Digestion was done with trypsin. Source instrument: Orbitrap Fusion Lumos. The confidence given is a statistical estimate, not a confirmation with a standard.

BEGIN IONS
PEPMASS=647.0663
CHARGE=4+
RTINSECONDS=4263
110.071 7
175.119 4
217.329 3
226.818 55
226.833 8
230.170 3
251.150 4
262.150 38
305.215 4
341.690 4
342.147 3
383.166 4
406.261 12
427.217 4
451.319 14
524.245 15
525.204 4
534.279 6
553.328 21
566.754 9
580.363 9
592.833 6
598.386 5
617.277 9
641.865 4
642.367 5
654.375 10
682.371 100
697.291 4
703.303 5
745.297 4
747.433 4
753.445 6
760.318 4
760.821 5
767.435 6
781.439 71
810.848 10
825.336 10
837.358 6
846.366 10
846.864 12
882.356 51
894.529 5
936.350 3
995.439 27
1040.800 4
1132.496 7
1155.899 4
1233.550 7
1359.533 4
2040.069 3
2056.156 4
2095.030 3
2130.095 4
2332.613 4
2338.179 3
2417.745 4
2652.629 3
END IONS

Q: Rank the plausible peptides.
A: (tmtpro)-TFEVLATNGDTHLGGEDFDSR
Conf.: confident, 99%

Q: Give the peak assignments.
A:
- 110.071: Imm-H
- 175.119: y1
- 251.150: internal HL
- 262.150: y2
- 305.215: cleaved tag
- 406.261: b1
- 524.245: y4
- 553.328: b2
- 566.754: y10++
- 617.277: y11++
- 654.375: a3
- 682.371: b3
- 703.303: y13++
- 753.445: a4
- 760.318: y14++
- 760.821: y14++ 13C
- 781.439: b4
- 810.848: y15++
- 825.336: y7
- 837.358: y16-H2O++
- 846.366: y16++
- 846.864: y16++ 13C
- 882.356: y8
- 894.529: b5
- 995.439: y9
- 1132.496: y10
- 1233.550: y11

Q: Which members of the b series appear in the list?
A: b1, b2, b3, b4 and b5.

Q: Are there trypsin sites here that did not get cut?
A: None present.